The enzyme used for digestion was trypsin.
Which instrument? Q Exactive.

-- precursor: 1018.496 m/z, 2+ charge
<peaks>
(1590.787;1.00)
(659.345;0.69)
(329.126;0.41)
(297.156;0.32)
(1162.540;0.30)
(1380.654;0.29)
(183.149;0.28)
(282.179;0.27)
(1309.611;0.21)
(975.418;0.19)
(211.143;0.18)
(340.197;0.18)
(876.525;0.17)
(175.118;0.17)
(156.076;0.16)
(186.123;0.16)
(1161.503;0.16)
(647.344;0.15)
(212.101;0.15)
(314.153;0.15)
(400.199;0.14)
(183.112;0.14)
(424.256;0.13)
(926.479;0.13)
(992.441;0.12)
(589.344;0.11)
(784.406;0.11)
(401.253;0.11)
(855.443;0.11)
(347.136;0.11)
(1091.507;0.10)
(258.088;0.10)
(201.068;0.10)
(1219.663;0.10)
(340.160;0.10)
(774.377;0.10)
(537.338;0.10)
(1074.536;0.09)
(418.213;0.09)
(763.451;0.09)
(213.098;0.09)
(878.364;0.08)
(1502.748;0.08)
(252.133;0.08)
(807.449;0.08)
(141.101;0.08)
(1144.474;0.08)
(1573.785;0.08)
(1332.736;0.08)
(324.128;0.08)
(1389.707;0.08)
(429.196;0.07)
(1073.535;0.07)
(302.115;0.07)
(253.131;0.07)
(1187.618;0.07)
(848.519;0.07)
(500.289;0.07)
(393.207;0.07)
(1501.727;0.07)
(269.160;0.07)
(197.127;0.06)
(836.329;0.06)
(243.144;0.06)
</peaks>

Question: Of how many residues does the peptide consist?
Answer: Residue count: 19.

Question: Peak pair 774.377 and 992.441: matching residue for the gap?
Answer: The interval measures 218.064 and matches tryptophan (W) with dioxidation, residue mass 218.069.

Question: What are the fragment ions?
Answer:
175.118,y1
659.345,y6
774.377,y7
992.441,y8
1091.507,y9
1162.540,y10
1309.611,y11
1380.654,y12
1590.787,y14
347.136,b4
975.418,y8-NH3
329.126,b4-H2O
282.179,internal PIA

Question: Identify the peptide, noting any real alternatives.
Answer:
1) AGMSVPIAFAVW[Dioxidation]DGANIER - fairly high